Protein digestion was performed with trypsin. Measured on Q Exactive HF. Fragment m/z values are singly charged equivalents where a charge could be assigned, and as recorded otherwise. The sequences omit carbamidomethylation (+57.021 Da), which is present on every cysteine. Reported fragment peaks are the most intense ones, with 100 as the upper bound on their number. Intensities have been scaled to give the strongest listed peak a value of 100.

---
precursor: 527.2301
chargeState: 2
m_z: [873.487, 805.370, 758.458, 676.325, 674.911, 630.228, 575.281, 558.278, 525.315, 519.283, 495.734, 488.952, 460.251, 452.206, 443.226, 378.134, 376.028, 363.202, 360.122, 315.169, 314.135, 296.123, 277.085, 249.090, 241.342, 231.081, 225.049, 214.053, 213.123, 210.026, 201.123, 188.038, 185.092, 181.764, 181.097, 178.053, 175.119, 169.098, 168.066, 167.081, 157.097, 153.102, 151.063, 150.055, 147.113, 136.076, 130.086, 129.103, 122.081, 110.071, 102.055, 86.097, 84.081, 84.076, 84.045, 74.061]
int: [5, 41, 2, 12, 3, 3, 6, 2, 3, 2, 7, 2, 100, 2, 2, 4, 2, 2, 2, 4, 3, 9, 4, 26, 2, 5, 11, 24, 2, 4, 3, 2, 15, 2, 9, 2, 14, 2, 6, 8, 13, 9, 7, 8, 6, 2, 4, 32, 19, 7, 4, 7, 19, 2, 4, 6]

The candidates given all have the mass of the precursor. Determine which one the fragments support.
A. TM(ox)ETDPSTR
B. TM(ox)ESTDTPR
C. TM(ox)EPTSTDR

Candidate A.

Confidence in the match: confident
What each peak is: 460.251 = y4, 805.370 = y7, 249.090 = b2, 185.092 = b2-CH4SO, 175.119 = y1, 676.325 = y6, 575.281 = y5, 74.061 = a1, 231.081 = b2-H2O, 277.085 = int M(ox)E, 378.134 = b3, 102.055 = E immonium, 84.045 = E-H2O immonium, 314.135 = b3-CH4SO, 360.122 = b3-H2O, 443.226 = y4-NH3, 363.202 = y3